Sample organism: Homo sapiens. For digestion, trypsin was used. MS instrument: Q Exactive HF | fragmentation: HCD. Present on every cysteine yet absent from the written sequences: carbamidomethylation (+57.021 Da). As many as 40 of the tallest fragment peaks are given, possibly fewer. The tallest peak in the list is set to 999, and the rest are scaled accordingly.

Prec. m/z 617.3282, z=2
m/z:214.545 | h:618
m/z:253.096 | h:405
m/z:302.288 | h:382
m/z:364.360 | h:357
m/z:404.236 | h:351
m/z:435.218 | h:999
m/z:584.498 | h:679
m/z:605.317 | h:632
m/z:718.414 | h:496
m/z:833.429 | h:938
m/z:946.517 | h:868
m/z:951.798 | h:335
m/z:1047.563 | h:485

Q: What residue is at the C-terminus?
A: K (lysine).

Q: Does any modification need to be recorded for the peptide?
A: Yes, the peptide has acetylation on K6.

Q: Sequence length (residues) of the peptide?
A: A total of 11 residues.

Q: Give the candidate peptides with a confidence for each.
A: WTIDLK(ac)SGSGK (very high)

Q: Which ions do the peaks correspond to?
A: 435.218 [y5]; 833.429 [y8]; 946.517 [y9]; 605.317 [y6]; 718.414 [y7]; 1047.563 [y10]

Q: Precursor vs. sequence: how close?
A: The computed m/z is 617.3273; the error is therefore +1.4 ppm.

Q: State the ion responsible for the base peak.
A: What appears at m/z 435.218 is y5, namely the last 5 residues (SGSGK), charge 1+.

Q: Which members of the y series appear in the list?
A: y5, y6, y7, y8, y9 and y10.